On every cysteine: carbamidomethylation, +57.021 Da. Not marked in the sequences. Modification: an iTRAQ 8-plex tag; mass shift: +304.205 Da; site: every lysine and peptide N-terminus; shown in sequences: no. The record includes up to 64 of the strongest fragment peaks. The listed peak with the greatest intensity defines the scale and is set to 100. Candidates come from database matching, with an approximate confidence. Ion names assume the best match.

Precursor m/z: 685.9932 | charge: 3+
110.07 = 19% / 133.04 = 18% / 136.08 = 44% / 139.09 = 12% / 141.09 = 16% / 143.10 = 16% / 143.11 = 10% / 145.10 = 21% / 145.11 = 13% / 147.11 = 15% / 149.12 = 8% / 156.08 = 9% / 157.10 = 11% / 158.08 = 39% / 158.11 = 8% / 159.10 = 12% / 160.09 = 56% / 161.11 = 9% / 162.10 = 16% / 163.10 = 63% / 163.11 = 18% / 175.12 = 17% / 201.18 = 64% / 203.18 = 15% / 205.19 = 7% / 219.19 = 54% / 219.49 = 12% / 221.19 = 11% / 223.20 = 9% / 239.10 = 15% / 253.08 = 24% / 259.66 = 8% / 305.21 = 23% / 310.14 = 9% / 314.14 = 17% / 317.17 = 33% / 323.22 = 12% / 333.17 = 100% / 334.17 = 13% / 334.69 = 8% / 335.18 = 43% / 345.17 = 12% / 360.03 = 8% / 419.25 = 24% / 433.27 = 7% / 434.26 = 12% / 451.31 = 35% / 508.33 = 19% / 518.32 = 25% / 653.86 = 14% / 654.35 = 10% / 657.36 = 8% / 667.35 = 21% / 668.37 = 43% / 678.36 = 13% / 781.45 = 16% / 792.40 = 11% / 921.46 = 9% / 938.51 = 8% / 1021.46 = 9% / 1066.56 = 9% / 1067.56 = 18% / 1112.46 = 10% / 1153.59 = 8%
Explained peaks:
m/z 133.04: Imm-C(cam)
m/z 136.08: Imm-Y
m/z 334.69: y(3)++
m/z 419.25: b(1)
m/z 451.31: y(1)
m/z 508.33: y(2)
m/z 518.32: b(2)
m/z 668.37: y(3)
m/z 678.36: b(3)
m/z 781.45: y(4)
m/z 792.40: b(4)
m/z 1112.46: b(6)
Candidate: NVCNCCYICGK
P(correct): 99%
Calculated monoisotopic mass: 2054.9620 Da
Share of listed intensity explained: 21%
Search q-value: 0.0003
From protein: Single IB domain protein (B6S691)
Taxon: Penaeus vannamei
Order taken from the database: none

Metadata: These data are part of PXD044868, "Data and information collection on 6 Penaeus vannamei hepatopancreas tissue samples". The biological material was derived from Penaeus vannamei. Conditions of this sample: material: hepatopancreas; treatment: white spot syndrome virus infection; time: 12 h post infection. Digestion: trypsin. Data were collected on Q Exactive HF.